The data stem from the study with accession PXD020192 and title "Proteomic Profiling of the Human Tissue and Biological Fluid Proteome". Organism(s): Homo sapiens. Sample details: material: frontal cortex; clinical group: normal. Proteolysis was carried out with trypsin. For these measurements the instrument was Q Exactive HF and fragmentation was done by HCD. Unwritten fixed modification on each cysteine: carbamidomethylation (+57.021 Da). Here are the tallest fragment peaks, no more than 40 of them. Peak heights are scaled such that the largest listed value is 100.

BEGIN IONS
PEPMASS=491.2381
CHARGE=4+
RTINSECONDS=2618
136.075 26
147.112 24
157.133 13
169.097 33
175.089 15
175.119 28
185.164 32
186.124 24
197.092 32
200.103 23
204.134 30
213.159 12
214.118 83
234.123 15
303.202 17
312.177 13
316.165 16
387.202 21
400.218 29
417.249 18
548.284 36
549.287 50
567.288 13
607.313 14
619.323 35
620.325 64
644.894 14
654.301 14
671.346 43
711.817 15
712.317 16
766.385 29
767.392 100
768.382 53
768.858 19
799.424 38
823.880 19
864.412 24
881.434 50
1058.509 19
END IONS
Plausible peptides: no reliable match
Neutral mass: 1960.923 Da